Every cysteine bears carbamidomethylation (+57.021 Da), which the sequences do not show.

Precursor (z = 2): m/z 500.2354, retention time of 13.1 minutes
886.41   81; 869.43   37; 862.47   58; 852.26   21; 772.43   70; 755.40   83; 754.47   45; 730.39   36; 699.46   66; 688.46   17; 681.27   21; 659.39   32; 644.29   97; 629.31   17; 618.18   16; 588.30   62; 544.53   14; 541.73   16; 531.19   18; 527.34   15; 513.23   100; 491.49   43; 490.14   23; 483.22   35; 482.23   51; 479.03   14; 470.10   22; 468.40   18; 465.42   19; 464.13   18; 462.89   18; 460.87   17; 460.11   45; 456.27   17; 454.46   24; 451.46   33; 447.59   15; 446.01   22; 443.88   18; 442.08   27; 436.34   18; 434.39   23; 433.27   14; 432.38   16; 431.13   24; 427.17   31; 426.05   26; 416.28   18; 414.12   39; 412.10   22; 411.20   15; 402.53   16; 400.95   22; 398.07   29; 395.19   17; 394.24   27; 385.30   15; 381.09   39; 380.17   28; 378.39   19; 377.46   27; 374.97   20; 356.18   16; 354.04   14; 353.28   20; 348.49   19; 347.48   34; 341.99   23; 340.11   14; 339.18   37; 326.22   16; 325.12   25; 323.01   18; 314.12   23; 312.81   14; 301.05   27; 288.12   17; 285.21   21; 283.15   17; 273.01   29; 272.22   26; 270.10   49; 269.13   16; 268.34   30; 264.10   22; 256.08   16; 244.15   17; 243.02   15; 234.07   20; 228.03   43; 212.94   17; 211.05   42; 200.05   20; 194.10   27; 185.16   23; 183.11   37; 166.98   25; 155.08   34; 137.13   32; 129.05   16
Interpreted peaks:
155.08	y1
270.10	y2
398.07	y3
513.23	y4
644.29	y5
772.43	y6
886.41	y7
443.88	y7^2+
228.03	b2
356.18	b3
730.39	b6
137.13	y1-H2O
211.05	b2-NH3
339.18	b3-NH3
200.05	a2
491.49	parent-H2O^2+
Candidates:
1. LNQMDQDK(+8) [0.99]
PTMs: a heavy SILAC label on K8; Molecular formula: C33[13C]6H66N10[15N]2O16S; Theoretical neutral mass: 998.4582 Da; Error: -2.0 ppm; Intensity explained: 27%; Bonds covered: 7 of 7; Stretches of unproven order: none

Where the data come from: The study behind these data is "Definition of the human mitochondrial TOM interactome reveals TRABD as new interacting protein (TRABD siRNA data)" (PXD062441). Sample organism: Homo sapiens. Protein cleavage by trypsin. The instrument was Orbitrap Ascend, and the fragmentation method was HCD. Fragment masses are of low resolution, good to about 0.5 m/z.